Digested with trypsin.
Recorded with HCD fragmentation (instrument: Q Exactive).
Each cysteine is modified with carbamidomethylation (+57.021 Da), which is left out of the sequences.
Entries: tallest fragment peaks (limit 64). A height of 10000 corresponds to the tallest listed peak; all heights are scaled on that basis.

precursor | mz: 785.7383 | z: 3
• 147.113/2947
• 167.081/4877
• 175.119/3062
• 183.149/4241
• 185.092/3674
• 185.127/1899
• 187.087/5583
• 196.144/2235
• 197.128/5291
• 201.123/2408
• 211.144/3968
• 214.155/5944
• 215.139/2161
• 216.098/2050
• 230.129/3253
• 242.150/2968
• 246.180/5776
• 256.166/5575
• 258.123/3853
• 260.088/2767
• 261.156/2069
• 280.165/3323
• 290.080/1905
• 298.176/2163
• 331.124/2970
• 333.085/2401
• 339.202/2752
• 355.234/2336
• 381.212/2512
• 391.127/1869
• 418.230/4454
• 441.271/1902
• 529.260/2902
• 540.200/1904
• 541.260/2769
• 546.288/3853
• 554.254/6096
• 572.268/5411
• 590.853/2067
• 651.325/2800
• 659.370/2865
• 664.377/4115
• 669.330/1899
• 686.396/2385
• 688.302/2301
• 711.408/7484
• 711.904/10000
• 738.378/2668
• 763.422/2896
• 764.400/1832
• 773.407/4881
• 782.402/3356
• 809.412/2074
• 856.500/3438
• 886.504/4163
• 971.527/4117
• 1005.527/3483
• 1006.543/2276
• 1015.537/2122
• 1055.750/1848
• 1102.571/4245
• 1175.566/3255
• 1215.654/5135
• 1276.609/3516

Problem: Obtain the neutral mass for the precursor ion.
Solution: Applying (m/z − 1.00728) × 3 yields 2354.193 Da.

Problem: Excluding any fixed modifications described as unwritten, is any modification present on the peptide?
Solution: The answer is no.

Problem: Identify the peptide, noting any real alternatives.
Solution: {"QIASGDPIPSLTCELNLQGDVK": "90%"}

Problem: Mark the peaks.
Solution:
147.113 → y1
246.180 → y2
418.230 → y4
546.288 → y5
659.370 → y6
773.407 → y7
886.504 → y8
1015.537 → y9
1175.566 → y10
1276.609 → y11
242.150 → b2
572.268 → b6
669.330 → b7
782.402 → b8
529.260 → y5-NH3
554.254 → b6-H2O
764.400 → b8-H2O
214.155 → a2
216.098 → ASG internal
260.088 → SGD internal
280.165 → IPS-H2O internal
298.176 → IPS internal
331.124 → ASGD internal
391.127 → TCE internal